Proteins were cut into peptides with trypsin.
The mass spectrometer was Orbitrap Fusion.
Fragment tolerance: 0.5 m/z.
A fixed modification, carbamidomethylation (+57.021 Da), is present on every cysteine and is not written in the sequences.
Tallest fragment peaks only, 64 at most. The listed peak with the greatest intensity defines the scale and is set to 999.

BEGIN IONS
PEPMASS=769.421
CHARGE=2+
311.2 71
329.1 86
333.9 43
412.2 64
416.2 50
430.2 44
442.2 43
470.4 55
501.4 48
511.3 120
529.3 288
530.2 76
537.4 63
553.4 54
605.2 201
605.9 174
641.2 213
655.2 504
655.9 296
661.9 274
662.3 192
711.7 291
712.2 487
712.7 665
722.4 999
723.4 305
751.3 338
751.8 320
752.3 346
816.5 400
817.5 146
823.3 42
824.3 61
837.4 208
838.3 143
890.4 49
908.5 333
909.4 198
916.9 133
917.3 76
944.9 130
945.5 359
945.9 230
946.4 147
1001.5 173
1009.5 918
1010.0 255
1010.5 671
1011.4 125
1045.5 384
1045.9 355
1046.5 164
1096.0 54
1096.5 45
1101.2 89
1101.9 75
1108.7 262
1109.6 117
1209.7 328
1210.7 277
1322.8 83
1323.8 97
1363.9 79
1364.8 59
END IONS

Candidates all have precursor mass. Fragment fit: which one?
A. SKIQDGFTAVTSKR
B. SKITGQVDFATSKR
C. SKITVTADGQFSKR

C = SKITVTADGQFSKR. Looking at matched b and y ions, we get 7 for A, 9 for B and 17 for C.

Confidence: high
Fragment annotation: 311.2 is b3-H2O+, 329.1 is b3+, 412.2 is b4-H2O+, 430.2 is b4+, 511.3 is b5-H2O+, 529.3 is b5+, 530.2 is b5+ isotope, 537.4 is y4+, 661.9 is y12++, 722.4 is y6+, 723.4 is y6+ isotope, 816.5 is b8+, 817.5 is b8+ isotope, 837.4 is y7+, 838.3 is y7+ isotope, 890.4 is y8-H2O+, 908.5 is y8+, 909.4 is y8+ isotope, 1001.5 is b10+, 1009.5 is y9+, 1108.7 is y10+, 1109.6 is y10+ isotope, 1209.7 is y11+, 1210.7 is y11+ isotope, 1322.8 is y12+, 1363.9 is b13+, 1364.8 is b13+ isotope